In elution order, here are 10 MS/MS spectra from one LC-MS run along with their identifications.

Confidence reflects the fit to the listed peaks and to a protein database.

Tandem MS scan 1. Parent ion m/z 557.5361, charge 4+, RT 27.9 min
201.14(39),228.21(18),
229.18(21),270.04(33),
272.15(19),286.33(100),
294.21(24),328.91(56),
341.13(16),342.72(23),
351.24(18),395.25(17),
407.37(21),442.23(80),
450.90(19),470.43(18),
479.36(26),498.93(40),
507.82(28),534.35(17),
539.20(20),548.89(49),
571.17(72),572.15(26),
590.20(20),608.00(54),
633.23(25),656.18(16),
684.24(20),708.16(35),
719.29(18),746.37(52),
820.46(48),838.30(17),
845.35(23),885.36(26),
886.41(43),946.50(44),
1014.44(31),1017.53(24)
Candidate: RHYNIESITVGHTETAGVSR
Estimated probability: 99%
Alternatives: none in contention
Share of listed intensity explained: 49%
Measured neutral mass: 2226.115 Da
Ion assignments: b3^2 at 229.18, b4^2 at 286.33, b2 at 294.21, b5^2 at 342.72, b6^2 at 407.37, b7^2 at 450.90, y9^2 at 479.36, y10^2 at 507.82, b4 at 571.17, b4 iso1 at 572.15, y6 at 590.20, y12^2 at 608.00, b5 at 684.24, y14^2 at 708.16, y7 at 719.29, y8 at 820.46, y17^2 at 886.41, y10 at 1014.44

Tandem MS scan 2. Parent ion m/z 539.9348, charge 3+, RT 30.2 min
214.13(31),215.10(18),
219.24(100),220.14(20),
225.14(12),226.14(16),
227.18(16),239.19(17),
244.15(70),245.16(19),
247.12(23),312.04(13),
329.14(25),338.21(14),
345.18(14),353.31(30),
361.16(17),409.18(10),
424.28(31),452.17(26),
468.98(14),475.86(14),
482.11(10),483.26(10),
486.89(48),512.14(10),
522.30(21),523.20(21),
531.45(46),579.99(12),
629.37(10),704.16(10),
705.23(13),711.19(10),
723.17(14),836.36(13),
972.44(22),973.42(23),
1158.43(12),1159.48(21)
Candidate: FVNVDAPETYHTPK
Estimated probability: 99%
Alternatives: none in contention
Share of listed intensity explained: 47%
Measured neutral mass: 1616.783 Da
Ion assignments: a2 at 219.24, y2-H2O at 226.14, y2-NH3 at 227.18, y2 at 244.15, b2 at 247.12, y3 at 345.18, b3 at 361.16, y4 at 482.11, y8^2 at 486.89, y9^2 at 522.30, y10^2 at 579.99, y11^2 at 629.37, y8 at 972.44, b9 at 973.42, y10 at 1158.43

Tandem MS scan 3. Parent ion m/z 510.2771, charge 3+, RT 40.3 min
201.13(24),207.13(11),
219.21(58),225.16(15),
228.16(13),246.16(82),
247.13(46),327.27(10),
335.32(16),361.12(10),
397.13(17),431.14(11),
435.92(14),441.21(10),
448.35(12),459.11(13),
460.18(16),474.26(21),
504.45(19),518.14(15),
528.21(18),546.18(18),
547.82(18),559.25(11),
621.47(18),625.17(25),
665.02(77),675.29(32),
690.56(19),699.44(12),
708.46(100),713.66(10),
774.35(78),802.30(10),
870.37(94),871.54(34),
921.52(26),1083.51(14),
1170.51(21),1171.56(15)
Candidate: LSSFSHPALDLDVK
Estimated probability: 90%
Alternatives: none in contention
Share of listed intensity explained: 49%
Measured neutral mass: 1527.809 Da
Ion assignments: b2 at 201.13, y2-H2O at 228.16, y2 at 246.16, y3 at 361.12, y8^2 at 435.92, y4 at 474.26, b10^2 at 528.21, y10^2 at 547.82, y11^2 at 621.47, y12^2 at 665.02, y13-H2O^2 at 699.44, y13^2 at 708.46, y8 at 870.37, y8 iso1 at 871.54

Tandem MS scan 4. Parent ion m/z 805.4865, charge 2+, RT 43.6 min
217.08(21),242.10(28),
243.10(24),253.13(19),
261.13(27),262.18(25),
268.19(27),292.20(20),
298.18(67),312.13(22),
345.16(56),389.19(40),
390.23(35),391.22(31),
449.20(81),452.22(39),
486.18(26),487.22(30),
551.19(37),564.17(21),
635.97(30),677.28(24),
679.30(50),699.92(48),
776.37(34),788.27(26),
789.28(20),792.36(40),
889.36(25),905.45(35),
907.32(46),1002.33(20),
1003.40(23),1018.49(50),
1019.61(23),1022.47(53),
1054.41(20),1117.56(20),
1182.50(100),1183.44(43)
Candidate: VLKPGLLTTVQDIGR
Estimated probability: 90%
Alternatives: none in contention
Share of listed intensity explained: 15%
Measured neutral mass: 1608.958 Da
Ion assignments: y3 at 345.16, y7 at 788.27, y8 at 889.36, b9-H2O at 905.45, y9 at 1002.33, b10 at 1022.47

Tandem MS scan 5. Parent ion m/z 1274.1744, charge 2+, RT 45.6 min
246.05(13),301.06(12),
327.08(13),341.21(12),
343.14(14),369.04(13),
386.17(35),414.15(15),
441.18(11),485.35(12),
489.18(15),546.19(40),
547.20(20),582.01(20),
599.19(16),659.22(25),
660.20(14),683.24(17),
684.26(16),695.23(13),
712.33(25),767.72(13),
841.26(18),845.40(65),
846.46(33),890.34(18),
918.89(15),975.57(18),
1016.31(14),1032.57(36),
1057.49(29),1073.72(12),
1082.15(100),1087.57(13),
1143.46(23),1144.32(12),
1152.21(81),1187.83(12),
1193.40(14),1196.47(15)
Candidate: VGNDVNIGPFAHIRPDSVIGNEVK
Estimated probability: 99%
Alternatives: none in contention
Share of listed intensity explained: 40%
Measured neutral mass: 2546.334 Da
Ion assignments: y2 at 246.05, b4-NH3 at 369.04, b4 at 386.17, y4 at 489.18, y5 at 546.19, b6 at 599.19, y6 at 659.22, y6 iso1 at 660.20, b7-NH3 at 695.23, b7 at 712.33, y8 at 845.40, y8 iso1 at 846.46, y17^2 at 918.89, y10 at 1057.49, y11-NH3 or y22^2 at 1196.47

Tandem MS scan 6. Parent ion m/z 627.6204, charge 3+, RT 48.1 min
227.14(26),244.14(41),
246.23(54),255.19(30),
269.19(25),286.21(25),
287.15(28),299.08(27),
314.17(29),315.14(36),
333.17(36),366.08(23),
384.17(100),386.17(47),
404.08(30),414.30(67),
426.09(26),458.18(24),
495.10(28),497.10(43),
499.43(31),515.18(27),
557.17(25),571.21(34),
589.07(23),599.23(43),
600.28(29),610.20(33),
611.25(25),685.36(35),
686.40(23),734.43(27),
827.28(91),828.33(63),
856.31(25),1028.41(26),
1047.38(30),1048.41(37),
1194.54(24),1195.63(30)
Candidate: GLDQC[Carbamidomethyl]LFGYPMHEWK
Estimated probability: 99%
Alternatives: none in contention
Share of listed intensity explained: 44%
Measured neutral mass: 1879.839 Da
Ion assignments: b3 at 286.21, y2-H2O at 315.14, y2 at 333.17, y5^2 at 366.08, a4 at 386.17, y6^2 or b4 at 414.30, y8-H2O^2 at 515.18, b5-NH3 at 557.17, y13^3 at 571.21, y4 at 599.23, y11^2 at 734.43, y6 at 827.28, y6 iso1 at 828.33, y13^2 at 856.31, y8 at 1047.38, y9 at 1194.54

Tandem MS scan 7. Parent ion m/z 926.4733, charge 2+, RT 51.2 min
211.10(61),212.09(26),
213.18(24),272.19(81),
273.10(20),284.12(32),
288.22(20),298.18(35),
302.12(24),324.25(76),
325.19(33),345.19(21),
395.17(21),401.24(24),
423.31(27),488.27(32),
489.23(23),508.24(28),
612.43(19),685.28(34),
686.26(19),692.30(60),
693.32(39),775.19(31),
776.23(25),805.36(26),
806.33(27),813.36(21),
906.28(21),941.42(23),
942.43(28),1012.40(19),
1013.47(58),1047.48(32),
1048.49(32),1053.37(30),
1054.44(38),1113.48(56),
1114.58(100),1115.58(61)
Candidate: ETAFGNGQNQLGFSILR
Estimated probability: 90%
Alternatives: none in contention
Share of listed intensity explained: 18%
Measured neutral mass: 1850.932 Da
Ion assignments: b3-H2O at 284.12, y2 at 288.22, b3 at 302.12, y3 at 401.24, y4 at 488.27, y6 at 692.30, y7 or b8 at 805.36, y9 at 1047.48

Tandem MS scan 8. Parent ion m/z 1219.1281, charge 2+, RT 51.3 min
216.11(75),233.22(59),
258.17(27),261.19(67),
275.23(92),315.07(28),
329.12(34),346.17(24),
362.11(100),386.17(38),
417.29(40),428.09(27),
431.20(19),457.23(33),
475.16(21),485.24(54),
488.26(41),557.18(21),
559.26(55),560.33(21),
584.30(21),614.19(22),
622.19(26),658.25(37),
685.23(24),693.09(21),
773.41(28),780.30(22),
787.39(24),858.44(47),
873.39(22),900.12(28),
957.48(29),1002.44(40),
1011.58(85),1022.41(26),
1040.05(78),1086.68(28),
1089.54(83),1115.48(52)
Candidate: FIVGPC[Carbamidomethyl]AVESYEQVAEVAAAAKK
Estimated probability: 90%
Alternatives: none in contention
Share of listed intensity explained: 41%
Measured neutral mass: 2436.242 Da
Ion assignments: a2 at 233.22, y2-NH3 at 258.17, b2 at 261.19, y2 at 275.23, y3 at 346.17, y4 or b4 at 417.29, y5 at 488.26, y6 at 559.26, y6 iso1 at 560.33, y7 at 658.25, y8 at 787.39, y9 at 858.44, y17-H2O^2 at 873.39, y10 at 957.48, y21^2 at 1089.54

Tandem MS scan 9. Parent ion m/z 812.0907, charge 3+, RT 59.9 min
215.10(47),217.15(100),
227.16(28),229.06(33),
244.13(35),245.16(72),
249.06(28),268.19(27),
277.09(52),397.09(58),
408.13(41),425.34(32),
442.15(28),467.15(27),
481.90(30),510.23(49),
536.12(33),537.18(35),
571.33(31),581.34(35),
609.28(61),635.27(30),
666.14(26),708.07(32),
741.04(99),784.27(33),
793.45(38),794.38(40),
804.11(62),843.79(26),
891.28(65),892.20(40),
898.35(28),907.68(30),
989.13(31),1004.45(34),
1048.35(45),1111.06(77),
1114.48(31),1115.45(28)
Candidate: TIPFYQVTLTEHLSPFQAWR
Estimated probability: 90%
Alternatives: none in contention
Share of listed intensity explained: 27%
Measured neutral mass: 2433.250 Da
Ion assignments: b2 at 215.10, b4-NH3 at 442.15, y9^2 at 571.33, y13^2 at 793.45, y6 at 804.11, y7 at 891.28, y7 iso1 at 892.20, y15-NH3^2 or y15-H2O^2 at 898.35, y8 at 1004.45, y18^2 at 1111.06

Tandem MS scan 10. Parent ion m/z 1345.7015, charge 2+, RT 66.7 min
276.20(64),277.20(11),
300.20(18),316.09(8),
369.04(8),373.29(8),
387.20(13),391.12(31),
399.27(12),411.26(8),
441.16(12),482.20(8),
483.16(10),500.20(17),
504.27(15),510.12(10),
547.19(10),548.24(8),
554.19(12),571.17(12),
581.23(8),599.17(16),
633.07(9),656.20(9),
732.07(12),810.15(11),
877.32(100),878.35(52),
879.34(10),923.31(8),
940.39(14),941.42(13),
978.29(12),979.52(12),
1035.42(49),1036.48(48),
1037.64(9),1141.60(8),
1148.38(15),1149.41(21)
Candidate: AEGELVGGNLSLLTSTLGTPFEIDTR
Estimated probability: 99%
Alternatives: none in contention
Share of listed intensity explained: 66%
Measured neutral mass: 2689.388 Da
Ion assignments: y2 at 276.20, b4-H2O at 369.04, y3-H2O at 373.29, b4 at 387.20, y3 at 391.12, b5-H2O at 482.20, b5 at 500.20, y4 at 504.27, a6 at 571.17, b6-H2O at 581.23, b6 at 599.17, y5 at 633.07, b7 at 656.20, b9-NH3 at 810.15, y7 at 877.32, y7 iso1 at 878.35, b10-NH3 at 923.31, b10 at 940.39, y8 at 978.29, y9 at 1035.42, y10 at 1148.38

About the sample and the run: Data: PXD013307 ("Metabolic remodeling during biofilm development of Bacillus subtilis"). Species of origin: Bacillus subtilis subsp. subtilis NCIB 3610 = ATCC 6051 = DSM 10. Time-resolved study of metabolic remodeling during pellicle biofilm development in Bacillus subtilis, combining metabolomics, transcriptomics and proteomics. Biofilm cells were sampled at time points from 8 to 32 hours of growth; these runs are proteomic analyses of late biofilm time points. Recorded for this sample: strain: NCIB 3610; material: pellicle biofilm cells; time: 28 h. Cleavage enzyme: trypsin. Which fragmentation method? HCD. Fragment tolerance: 0.5 m/z.